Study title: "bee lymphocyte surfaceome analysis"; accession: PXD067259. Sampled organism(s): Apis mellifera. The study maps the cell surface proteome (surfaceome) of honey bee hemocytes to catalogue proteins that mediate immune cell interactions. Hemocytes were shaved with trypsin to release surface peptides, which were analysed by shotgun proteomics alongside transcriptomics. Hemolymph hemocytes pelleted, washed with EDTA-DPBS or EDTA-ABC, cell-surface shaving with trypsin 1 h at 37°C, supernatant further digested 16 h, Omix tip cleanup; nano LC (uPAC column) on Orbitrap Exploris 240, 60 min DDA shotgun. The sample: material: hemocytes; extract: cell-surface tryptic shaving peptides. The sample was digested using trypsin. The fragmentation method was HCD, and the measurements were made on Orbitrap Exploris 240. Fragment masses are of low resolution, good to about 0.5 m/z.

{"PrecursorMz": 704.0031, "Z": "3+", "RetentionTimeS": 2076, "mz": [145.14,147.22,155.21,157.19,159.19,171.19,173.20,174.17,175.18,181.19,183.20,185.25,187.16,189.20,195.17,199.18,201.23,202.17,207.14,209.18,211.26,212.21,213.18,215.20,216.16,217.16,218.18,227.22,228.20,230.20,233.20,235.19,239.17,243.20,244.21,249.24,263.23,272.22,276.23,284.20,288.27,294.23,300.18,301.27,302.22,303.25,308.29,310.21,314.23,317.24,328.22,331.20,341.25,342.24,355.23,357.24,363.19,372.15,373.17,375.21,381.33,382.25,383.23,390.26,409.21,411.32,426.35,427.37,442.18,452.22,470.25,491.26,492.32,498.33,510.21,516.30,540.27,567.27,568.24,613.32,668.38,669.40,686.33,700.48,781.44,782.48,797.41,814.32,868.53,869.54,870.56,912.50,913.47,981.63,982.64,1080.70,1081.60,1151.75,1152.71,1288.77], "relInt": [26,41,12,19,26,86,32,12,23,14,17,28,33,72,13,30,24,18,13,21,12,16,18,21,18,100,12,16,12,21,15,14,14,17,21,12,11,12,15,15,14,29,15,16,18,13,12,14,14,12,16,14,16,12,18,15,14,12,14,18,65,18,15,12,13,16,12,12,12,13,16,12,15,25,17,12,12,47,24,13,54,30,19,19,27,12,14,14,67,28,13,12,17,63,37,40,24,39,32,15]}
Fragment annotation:
| m/z | ion |
|---|---|
| 147.22 | y1 +K |
| 294.23 | y2 +F |
| 381.33 | y3 +S |
| 510.21 | y4 +E |
| 567.27 | y5 +G |
| 668.38 | y6 +T |
| 781.44 | y7 +L |
| 868.53 | y8 +S |
| 981.63 | y9 +L |
| 1080.70 | y10 +V |
| 1151.75 | y11 +A |
| 1288.77 | y12 +H |
| 217.16 | b2 +TD |
| 331.20 | b3 +N |
| 276.23 | y2-H2O |
| 492.32 | y4-H2O |
| 199.18 | b2-H2O |
| 189.20 | a2 |
| 390.26 | a4 |
| 382.25 | y3 isotope |
| 669.40 | y6 isotope |
| 782.48 | y7 isotope |
| 869.54 | y8 isotope |
| 1081.60 | y10 isotope |
| 1152.71 | y11 isotope |
Suggested sequence: TDNSDSTTHAVLSLTGESFK (0.99)
Modified residues: none
Molecular formula: C88H140N24O36
Precursor mass error: +0.6 ppm
Intensity explained: 41%
Backbone bonds with an ion: 14 of 19
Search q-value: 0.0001
Protein: Thioredoxin domain-containing protein 5 homolog (LOC408557, A0A7M7R6I1)
Location: 273-292
Residues whose order the peaks leave open: T1-D2, S4-T8